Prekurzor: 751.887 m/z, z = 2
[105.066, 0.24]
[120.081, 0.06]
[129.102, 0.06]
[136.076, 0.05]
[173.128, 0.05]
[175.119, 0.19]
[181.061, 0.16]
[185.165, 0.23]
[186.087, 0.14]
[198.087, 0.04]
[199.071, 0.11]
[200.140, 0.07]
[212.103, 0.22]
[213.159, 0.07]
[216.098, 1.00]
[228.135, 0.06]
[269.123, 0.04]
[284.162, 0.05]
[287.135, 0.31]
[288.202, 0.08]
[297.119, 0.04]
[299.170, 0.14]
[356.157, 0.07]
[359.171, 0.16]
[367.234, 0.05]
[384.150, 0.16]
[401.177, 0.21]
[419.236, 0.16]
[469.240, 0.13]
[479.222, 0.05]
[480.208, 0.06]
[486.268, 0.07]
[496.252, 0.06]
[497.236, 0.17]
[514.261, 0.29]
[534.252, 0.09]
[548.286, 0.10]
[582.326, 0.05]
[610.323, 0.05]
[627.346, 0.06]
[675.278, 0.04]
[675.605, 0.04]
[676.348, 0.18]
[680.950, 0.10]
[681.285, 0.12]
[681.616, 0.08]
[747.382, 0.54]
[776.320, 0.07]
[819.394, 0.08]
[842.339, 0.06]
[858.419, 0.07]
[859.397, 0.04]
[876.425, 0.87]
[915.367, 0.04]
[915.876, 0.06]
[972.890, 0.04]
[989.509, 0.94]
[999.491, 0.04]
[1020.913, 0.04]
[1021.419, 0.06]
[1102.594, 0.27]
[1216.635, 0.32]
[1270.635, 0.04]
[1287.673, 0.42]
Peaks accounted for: y1 +R at 175.119 | y2 +I at 288.202 | y4 +EM at 548.286 | y5 +Q at 676.348 | y6 +A at 747.382 | y7 +E at 876.425 | y8 +L at 989.509 | y9 +L at 1102.594 | y10 +N at 1216.635 | y11 +A at 1287.673 | b2 +SQ at 216.098 | b3 +A at 287.135 | b4 +N at 401.177 | b5 +L at 514.261 | b6 +L at 627.346 | y7-H2O at 858.419 | y7-NH3 at 859.397 | b2-H2O at 198.087 | b2-NH3 at 199.071 | b3-H2O at 269.123 | b4-NH3 at 384.150 | b5-H2O at 496.252 | b5-NH3 at 497.236 | b6-NH3 at 610.323 | a5 at 486.268 | internal AN at 186.087 | internal NL-CO at 200.140 | internal NL at 228.135 | internal ANL at 299.170
Peptide call: SQANLLEAQEMIR
Reliability: confident
Not ruled out: none close
Mods: none
Bond coverage: 10 of 12
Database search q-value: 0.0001
Species: Psylliodes chrysocephalus
Measured neutral mass: 1501.759 Da

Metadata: The sample was taken from Psylliodes chrysocephalus. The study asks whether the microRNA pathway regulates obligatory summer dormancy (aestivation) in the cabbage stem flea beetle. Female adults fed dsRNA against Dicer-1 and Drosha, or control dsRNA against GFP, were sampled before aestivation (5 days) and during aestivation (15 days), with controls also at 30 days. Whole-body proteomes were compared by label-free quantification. Experimental condition: material: whole body, adult females (pool of 4). Cleaved with trypsin. Instrument: Q Exactive; fragmentation: HCD.